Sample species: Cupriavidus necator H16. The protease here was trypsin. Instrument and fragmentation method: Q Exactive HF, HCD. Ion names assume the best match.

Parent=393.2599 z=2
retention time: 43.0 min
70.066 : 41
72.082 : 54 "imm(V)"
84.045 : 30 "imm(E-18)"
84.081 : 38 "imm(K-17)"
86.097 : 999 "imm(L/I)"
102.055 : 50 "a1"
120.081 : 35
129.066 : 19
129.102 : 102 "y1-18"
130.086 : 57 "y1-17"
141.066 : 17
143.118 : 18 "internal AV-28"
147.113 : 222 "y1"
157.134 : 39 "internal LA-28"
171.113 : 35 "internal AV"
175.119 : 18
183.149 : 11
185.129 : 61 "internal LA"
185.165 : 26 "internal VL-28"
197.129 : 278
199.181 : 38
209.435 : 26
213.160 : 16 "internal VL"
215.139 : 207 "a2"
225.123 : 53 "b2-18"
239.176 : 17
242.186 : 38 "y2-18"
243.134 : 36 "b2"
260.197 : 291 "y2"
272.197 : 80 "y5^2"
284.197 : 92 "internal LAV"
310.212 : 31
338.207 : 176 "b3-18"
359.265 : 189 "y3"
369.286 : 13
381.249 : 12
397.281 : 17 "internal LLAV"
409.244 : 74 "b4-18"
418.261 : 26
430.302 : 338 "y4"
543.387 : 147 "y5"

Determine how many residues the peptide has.
7 residues long.

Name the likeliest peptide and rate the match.
ELLAVLK (high, 99%)

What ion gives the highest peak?
Identity of m/z 86.097: imm(L/I) - the immonium ion of leucine or isoleucine.

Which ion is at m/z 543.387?
m/z 543.387 is labelled y5, which refers to the last 5 residues (LAVLK), charge 1+.